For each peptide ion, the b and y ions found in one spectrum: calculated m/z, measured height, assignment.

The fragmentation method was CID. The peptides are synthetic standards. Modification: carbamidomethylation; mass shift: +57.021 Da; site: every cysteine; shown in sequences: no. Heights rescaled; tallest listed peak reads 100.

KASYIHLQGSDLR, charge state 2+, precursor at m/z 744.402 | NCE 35
287.171 1 b3
288.203 70 y2
338.175 1 y6²⁺
394.717 1 y7²⁺
403.230 2 y3
407.235 1 b7²⁺
450.235 3 b4
463.246 6 y8²⁺
471.264 3 b8²⁺
490.262 3 y4
519.788 4 y9²⁺
543.291 1 b10²⁺
547.283 20 y5
563.319 15 b5
600.804 3 b11²⁺
601.320 3 y10²⁺
644.836 26 y11²⁺
657.346 5 b12²⁺
675.342 26 y6
680.354 34 y12²⁺
700.378 20 b6
788.426 37 y7
813.462 23 b7
925.485 92 y8
941.520 15 b8
998.542 2 b9
1038.569 22 y9
1085.574 2 b10
1200.601 100 b11
1201.632 57 y10
1288.664 6 y11
1313.685 4 b12
1359.702 4 y12

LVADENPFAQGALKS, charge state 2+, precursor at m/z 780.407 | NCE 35
234.145 4 y2
284.197 3 b3
347.229 7 y3
399.224 7 b4
411.229 2 y8²⁺
418.266 4 y4
459.756 1 y9²⁺
475.287 27 y5
516.777 1 y10²⁺
528.266 8 b5
581.299 2 y11²⁺
603.346 20 y6
638.812 1 y12²⁺
642.309 26 b6
674.331 64 y13²⁺
674.383 64 y7
723.865 6 y14²⁺
727.886 6 b14²⁺
739.362 2 b7
821.452 7 y8
886.430 9 b8
918.504 100 y9
957.468 18 b9
1032.547 42 y10
1085.526 25 b10
1142.548 5 b11
1161.590 15 y11
1213.585 21 b12
1276.617 18 y12
1326.669 57 b13
1347.654 31 y13
1446.722 1 y14

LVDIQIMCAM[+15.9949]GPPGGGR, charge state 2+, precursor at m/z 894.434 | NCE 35
289.162 4 y3
328.187 8 b3
346.183 4 y4
408.195 1 y9²⁺
441.271 12 b4
443.236 9 y5
488.210 1 y10²⁺
540.289 81 y6
569.329 14 b5
597.310 100 y7
610.273 1 y12²⁺
674.302 8 y13²⁺
682.413 34 b6
730.844 13 y14²⁺
744.346 30 y8
788.357 7 y15²⁺
813.454 22 b7
815.383 37 y9
837.892 4 y16²⁺
973.485 13 b8
975.414 67 y10
1044.522 12 b9
1106.454 81 y11
1191.557 53 b10
1219.538 42 y12
1248.578 56 b11
1345.631 9 b12
1347.597 25 y13
1442.684 2 b13
1460.681 1 y14
1499.706 5 b14
1556.727 5 b15
1575.708 3 y15
1613.748 4 b16

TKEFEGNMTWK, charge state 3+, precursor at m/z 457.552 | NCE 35
147.113 6 y1
167.100 1 y2²⁺
180.100 1 b3²⁺
217.624 2 y3²⁺
230.150 17 b2
253.634 2 b4²⁺
283.144 15 y4²⁺
318.155 66 b5²⁺
333.192 25 y2
340.165 18 y5²⁺
346.666 14 b6²⁺
359.193 10 b3
368.676 19 y6²⁺
403.688 24 b7²⁺
433.197 13 y7²⁺
434.240 100 y3
469.208 14 b8²⁺
506.261 21 b4
519.732 7 b9²⁺
565.280 77 y4
571.253 19 y9²⁺
612.771 9 b10²⁺
635.300 34 y10²⁺
635.304 34 b5
679.323 14 y5
692.325 12 b6
736.345 40 y6
806.368 12 b7
865.387 2 y7
937.408 1 b8
1038.456 1 b9